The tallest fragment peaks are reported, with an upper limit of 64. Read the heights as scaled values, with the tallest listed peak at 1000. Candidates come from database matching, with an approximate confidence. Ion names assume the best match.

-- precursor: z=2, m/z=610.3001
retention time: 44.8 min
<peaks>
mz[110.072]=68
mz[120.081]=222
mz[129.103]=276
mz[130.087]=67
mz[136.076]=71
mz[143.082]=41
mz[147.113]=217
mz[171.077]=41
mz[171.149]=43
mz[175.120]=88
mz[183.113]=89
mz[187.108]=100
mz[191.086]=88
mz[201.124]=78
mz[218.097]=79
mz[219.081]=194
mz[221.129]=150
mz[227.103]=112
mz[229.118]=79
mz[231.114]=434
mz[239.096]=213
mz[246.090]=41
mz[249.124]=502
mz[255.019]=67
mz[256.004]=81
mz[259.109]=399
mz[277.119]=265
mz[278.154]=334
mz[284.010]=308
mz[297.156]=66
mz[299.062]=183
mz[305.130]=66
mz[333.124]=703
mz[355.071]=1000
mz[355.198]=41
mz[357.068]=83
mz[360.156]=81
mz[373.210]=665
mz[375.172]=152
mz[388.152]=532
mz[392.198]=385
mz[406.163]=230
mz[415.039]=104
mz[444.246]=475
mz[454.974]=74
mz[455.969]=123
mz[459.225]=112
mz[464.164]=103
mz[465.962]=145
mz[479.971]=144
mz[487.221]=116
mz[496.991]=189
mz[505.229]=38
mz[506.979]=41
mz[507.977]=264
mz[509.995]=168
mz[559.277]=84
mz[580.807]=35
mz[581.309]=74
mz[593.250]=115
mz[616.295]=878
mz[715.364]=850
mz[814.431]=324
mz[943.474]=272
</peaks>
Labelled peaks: 120.08 = imm. F; 129.10 = y(1)-H2O; 130.09 = y(1)-NH3; 147.11 = y(1); 201.12 = EV-CO internal; 227.10 = PE internal; 229.12 = EV internal; 249.12 = a(2); 259.11 = b(2)-H2O; 277.12 = b(2); 355.20 = y(3)-H2O; 373.21 = y(3); 388.15 = b(3)-H2O; 406.16 = b(3); 444.25 = y(4); 487.22 = b(4)-H2O; 505.23 = b(4); 559.28 = y(5); 616.30 = y(6); 715.36 = y(7); 814.43 = y(8); 943.47 = y(9)
Interpretation: EFEVVGDAPEK (prob. 0.99)
Chemical formula: C54H82N12O20
Theoretical neutral mass: 1218.5768 Da
Error: +7.2 ppm
Share of listed intensity explained: 49%
Bonds covered: 8 of 10
Measured neutral mass: 1218.586 Da
Residues whose order the peaks leave open: E1-F2, P9-E10

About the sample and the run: Sample species: Homo sapiens. Fragmented by HCD.